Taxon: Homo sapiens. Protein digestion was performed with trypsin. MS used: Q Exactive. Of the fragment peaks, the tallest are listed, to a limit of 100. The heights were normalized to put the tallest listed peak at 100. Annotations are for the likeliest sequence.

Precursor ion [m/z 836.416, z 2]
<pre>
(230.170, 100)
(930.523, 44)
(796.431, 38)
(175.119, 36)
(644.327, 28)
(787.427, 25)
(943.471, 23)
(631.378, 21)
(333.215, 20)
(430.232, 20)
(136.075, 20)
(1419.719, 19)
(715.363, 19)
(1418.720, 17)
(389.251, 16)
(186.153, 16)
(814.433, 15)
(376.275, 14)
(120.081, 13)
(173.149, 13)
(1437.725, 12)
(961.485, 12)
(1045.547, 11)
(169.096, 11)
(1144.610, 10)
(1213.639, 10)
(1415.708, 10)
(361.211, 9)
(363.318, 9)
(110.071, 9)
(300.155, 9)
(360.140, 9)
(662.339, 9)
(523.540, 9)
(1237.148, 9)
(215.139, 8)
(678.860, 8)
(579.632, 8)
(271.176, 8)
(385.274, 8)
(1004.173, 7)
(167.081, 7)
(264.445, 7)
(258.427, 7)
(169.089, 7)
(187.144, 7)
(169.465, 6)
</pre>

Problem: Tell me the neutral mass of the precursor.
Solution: The neutral mass is 1670.817 Da, from (m/z − 1.00728) × 2.

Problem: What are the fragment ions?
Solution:
175.119	y1
389.251	y3
631.378	y5
930.523	y8
1045.547	y9
1144.610	y10
361.211	b1
271.176	y2-NH3
1213.639	y11-H3PO4
430.232	b2-H3PO4
644.327	b4-H3PO4
715.363	b5-H3PO4
814.433	b6-H3PO4
943.471	b7-H3PO4
333.215	a1
787.427	parent-H3PO4(2+)
187.144	int(TL-CO)
215.139	int(TL)
300.155	int(AVE)
230.170	tag ion

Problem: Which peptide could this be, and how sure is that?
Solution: (tmt)-MS(ph)VDAVEIETLR
How sure: very strong

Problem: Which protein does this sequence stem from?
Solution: General transcription factor II-I (GTF2I, P78347), residues 102 to 113.

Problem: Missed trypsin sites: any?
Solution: Count: 0.

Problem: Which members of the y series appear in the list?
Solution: y1, y3, y5, y8, y9 and y10.